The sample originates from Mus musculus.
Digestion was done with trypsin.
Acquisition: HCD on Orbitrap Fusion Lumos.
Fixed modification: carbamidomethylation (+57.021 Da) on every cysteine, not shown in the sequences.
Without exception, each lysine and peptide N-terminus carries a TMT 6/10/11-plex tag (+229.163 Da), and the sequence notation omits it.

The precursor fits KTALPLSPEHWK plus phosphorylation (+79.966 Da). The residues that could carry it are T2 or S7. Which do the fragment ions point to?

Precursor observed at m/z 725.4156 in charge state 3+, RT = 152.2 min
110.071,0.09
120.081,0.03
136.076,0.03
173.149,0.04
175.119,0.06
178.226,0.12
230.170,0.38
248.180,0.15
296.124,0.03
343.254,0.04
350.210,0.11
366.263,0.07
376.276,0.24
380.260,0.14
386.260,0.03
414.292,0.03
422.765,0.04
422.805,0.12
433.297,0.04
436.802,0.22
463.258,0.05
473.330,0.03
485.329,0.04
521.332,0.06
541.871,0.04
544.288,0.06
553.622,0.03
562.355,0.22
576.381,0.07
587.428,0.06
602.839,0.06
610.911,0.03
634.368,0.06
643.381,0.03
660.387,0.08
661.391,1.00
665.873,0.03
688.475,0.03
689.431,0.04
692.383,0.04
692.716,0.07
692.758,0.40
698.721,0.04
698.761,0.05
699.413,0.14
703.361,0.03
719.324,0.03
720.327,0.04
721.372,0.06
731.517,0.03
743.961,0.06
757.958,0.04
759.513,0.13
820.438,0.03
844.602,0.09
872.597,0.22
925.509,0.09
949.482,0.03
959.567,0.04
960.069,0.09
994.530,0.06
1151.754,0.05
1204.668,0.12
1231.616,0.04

It sits on S7: KTALPLS(ph)PEHWK. Fits S7, not T2: b3²⁺ at 380.260, b4²⁺ at 436.802 and b4 at 872.597.

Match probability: 0.99
Peak identities:
ion	m/z
y1	376.276
y2	562.355
y3	699.413
y3²⁺	350.210
y5	925.509
y5²⁺	463.258
b1	587.428
b2	688.475
b3	759.513
b3²⁺	380.260
b4	872.597
b4²⁺	436.802
b5²⁺	485.329
b6²⁺	541.871
y6-H3PO4	994.530
y8-H3PO4	1204.668
y8-H3PO4²⁺	602.839
b7-H3PO4	1151.754
b7-H3PO4²⁺	576.381
b9-H3PO4²⁺	689.431
b10-H3PO4²⁺	757.958
a3	731.517
a4	844.602
parent-H3PO4³⁺	692.758
H immonium	110.071
tag ion	230.170